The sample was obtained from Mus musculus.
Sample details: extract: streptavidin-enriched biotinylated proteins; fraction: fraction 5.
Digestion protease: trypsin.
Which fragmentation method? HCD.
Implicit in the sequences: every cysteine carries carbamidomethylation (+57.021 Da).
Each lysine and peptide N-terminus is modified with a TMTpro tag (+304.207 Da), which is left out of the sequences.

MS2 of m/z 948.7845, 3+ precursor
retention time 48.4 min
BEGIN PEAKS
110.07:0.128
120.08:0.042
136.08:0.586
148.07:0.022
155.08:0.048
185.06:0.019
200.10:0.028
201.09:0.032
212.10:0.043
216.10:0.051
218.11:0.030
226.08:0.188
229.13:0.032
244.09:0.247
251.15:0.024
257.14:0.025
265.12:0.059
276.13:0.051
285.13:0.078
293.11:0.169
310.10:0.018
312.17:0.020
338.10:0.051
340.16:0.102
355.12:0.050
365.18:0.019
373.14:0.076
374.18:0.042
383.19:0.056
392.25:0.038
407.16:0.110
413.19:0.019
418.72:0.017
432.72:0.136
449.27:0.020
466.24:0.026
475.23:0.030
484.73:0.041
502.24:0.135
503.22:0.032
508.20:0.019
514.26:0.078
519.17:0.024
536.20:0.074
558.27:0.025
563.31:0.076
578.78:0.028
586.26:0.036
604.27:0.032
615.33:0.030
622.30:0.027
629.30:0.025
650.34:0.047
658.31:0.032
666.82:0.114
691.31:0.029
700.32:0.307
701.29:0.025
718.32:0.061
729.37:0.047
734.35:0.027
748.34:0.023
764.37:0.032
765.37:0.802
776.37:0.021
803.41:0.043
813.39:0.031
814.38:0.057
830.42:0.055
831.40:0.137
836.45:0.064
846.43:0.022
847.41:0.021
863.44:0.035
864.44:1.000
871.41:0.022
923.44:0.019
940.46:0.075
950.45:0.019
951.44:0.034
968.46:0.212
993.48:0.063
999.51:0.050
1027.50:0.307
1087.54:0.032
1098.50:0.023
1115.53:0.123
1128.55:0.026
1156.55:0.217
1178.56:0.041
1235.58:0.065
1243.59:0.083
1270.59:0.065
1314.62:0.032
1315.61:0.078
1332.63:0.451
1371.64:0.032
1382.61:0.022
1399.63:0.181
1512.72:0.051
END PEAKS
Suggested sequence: SGNSDVYENEIPGGQYTNLHFQA
How sure: 0.99
Elemental formula: C118[13C]7H183N31[15N]2O43
Monoisotopic mass: 2843.3323 Da
Annotated peaks: 110.07 (H immonium); 120.08 (F immonium); 136.08 (Y immonium); 155.08 (internal PG); 200.10 (y2-H2O); 201.09 (y2-NH3); 212.10 (internal PGG); 216.10 (internal TN); 218.11 (y2); 226.08 (internal EN-H2O); 244.09 (internal EN); 251.15 (internal LH); 257.14 (internal HF-CO); 265.12 (internal YT); 276.13 (internal FQ); 285.13 (internal HF); 293.11 (internal YE); 340.16 (internal PGGQ); 355.12 (internal ENE-H2O); 365.18 (y3); 373.14 (internal ENE); 392.25 (b1); 407.16 (internal YEN); 413.19 (internal HFQ); 449.27 (b2); 466.24 (internal TNLH); 502.24 (y4); 536.20 (internal YENE); 563.31 (b3); 604.27 (internal PGGQYT); 615.33 (y5); 650.34 (b4); 658.31 (y12-NH3++); 666.82 (y12++); 729.37 (y6); 748.34 (b5-NH3); 765.37 (b5); 813.39 (y7-NH3); 830.42 (y7); 836.45 (a6); 846.43 (b6-H2O); 847.41 (b6-NH3); 864.44 (b6); 993.48 (y8); 999.51 (a7); 1027.50 (b7); 1128.55 (a8); 1156.55 (b8); 1178.56 (y10); 1235.58 (y11); 1270.59 (b9); 1314.62 (y12-H2O); 1315.61 (y12-NH3); 1332.63 (y12); 1371.64 (a10); 1382.61 (b10-NH3); 1399.63 (b10); 1512.72 (b11)